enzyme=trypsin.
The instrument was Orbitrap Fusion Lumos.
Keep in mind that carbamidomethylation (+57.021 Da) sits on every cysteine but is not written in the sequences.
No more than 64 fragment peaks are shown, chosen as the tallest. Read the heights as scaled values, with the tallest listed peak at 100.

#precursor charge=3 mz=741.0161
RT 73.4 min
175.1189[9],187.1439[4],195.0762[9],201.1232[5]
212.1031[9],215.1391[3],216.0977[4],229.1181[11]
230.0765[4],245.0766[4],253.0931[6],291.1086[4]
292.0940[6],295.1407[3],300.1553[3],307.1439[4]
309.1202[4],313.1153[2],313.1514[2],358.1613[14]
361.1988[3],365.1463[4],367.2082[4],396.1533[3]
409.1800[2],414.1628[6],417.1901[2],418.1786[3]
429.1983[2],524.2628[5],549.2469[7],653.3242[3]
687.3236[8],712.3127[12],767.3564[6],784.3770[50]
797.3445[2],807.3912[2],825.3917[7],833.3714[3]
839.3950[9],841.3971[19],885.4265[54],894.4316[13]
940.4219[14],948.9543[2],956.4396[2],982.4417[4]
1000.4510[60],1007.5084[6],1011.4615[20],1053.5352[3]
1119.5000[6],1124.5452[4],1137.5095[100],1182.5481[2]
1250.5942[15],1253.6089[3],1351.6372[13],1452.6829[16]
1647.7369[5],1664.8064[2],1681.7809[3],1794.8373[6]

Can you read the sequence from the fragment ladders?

The uncharged mass of the precursor at m/z 741.0161 (3+) is 2220.026 Da.

The y ladder begins at 19.018 (water plus a proton) and is read from the C-terminus:
y1 175.1189: +156.1011 = R
y2 361.1988: +186.0799 = W
y3 524.2628: +163.0640 = Y
y4 687.3236: +163.0608 = Y
y5 784.3770: +97.0534 = P
y6 885.4265: +101.0495 = T
y7 1000.4510: +115.0245 = D
y8 1137.5095: +137.0585 = H
y9 1250.5942: +113.0847 = L/I
y10 1351.6372: +101.0430 = T
y11 1452.6829: +101.0457 = T
y 1794.8373: +342.1544 = unidentified residues
Beyond the last y ion, up to the whole peptide (MH+): 426.20 = unidentified residues

These singly charged ions give only part of the sequence: [426.20 Da][342.1544 Da]TTLHDTPYYWR. L stands for leucine or isoleucine, which have the same mass.

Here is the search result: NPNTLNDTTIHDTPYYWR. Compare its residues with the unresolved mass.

- NPNT: calculated 426.186, observed 426.20
- LND: calculated 342.154, observed 342.1544
The whole peptide comes to 2220.024 Da, against 2220.026 measured.

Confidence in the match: secure
Marked peaks: 175.1189 = y1, 187.1439 = internal TL-CO, 195.0762 = b2-NH3, 212.1031 = b2, 215.1391 = internal TL, 216.0977 = internal NT, 230.0765 = internal ND, 253.0931 = internal HD, 295.1407 = internal PNT-H2O, 309.1202 = b3-NH3, 313.1514 = internal PNT, 361.1988 = y2, 409.1800 = b4-H2O, 524.2628 = y3, 687.3236 = y4, 767.3564 = y5-NH3, 784.3770 = y5, 885.4265 = y6, 982.4417 = y7-H2O, 1000.4510 = y7, 1119.5000 = y8-H2O, 1137.5095 = y8, 1250.5942 = y9, 1351.6372 = y10, 1452.6829 = y11, 1681.7809 = y13, 1794.8373 = y14